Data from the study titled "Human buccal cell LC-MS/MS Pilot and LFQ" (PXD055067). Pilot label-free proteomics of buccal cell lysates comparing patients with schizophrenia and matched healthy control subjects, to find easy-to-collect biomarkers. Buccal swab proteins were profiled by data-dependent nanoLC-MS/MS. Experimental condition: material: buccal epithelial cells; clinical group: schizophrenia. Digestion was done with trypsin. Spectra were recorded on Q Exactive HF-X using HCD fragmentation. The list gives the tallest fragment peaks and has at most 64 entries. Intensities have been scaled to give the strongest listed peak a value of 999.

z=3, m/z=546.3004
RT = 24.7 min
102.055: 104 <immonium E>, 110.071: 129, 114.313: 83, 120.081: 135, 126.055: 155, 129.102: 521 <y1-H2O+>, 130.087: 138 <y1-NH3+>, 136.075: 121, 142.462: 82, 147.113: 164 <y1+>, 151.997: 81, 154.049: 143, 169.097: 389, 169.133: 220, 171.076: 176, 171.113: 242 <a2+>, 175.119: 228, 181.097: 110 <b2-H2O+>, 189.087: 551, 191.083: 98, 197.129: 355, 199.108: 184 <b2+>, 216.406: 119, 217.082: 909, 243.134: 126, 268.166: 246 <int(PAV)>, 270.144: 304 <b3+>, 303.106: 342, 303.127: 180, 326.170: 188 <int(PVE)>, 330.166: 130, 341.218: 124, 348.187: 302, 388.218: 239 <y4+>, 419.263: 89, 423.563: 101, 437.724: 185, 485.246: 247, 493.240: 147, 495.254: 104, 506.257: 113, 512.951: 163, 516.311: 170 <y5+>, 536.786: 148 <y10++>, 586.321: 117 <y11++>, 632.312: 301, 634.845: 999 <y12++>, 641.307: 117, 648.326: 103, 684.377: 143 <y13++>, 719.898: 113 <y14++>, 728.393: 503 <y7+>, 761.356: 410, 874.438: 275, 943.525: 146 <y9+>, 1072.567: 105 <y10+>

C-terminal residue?
Lysine (K).

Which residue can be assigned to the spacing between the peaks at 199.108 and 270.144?
A difference of 71.036 is observed; it matches alanine (A), residue mass 71.037.

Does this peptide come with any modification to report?
No, there is none to report.

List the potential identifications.
TPAVPVESKPDKPSGK - 99%

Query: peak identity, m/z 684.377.
The peak at m/z 684.377 is y13++: the last 13 residues (VPVESKPDKPSGK), charge 2+.

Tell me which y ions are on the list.
y1, y4, y5, y7, y9, y10, y11, y12, y13 and y14.

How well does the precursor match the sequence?
We calculate m/z 546.3017, so the error is -2.3 ppm.

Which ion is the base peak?
It is y12++ at m/z 634.845: the last 12 residues (PVESKPDKPSGK), charge 2+.